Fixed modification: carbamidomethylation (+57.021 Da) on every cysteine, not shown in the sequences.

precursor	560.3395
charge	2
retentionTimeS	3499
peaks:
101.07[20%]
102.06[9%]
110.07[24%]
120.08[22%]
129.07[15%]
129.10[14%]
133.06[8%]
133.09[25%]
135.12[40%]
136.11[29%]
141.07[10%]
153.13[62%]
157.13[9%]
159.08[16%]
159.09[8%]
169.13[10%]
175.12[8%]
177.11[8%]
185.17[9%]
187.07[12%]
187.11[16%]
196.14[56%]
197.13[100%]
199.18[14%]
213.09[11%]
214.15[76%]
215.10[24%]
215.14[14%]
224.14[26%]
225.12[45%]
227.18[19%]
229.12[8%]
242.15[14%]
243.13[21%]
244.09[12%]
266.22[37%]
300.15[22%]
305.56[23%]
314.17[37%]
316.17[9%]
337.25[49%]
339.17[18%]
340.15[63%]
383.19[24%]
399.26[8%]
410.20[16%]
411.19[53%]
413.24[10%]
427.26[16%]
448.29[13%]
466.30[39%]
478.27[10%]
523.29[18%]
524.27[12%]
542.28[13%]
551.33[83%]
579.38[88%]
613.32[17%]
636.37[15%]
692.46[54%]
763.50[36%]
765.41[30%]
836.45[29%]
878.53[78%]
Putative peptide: QLDALLEALK[+6.0201] [almost certain, 99%]
Mods: a heavy SILAC label on K10
Calculated mass: 1118.6643 Da
Error: +0.2 ppm
Intensity explained: 72%
Bonds covered: 8 of 9
Taxon: Mus musculus
Precursor neutral mass: 1118.664 Da
Peak labels: 101.07 = a1, 102.06 = immonium E, 135.12 = y1-H2O, 136.11 = y1-NH3, 153.13 = y1, 159.08 = internal DA-CO, 187.07 = internal DA, 199.18 = internal LL-CO, 214.15 = a2, 215.14 = internal LE-CO, 224.14 = b2-H2O, 225.12 = b2-NH3, 227.18 = internal LL, 229.12 = internal LD, 242.15 = b2, 243.13 = internal LE, 266.22 = y2, 300.15 = internal LDA, 314.17 = internal LEA, 337.25 = y3, 339.17 = b3-H2O, 340.15 = b3-NH3, 410.20 = b4-H2O, 411.19 = b4-NH3, 413.24 = internal LDAL, 427.26 = internal ALLE, 448.29 = y4-H2O, 466.30 = y4, 523.29 = b5-H2O, 524.27 = b5-NH3, 551.33 = parent-H2O(2+), 579.38 = y5, 636.37 = b6-H2O, 692.46 = y6, 763.50 = y7, 765.41 = b7-H2O, 836.45 = b8-H2O, 878.53 = y8

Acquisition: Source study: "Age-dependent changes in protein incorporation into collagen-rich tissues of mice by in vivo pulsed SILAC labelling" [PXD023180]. The sample was prepared from Mus musculus. Sample details: treatment: pulsed SILAC heavy lysine diet. Digestion protease: trypsin. Which fragmentation method? HCD.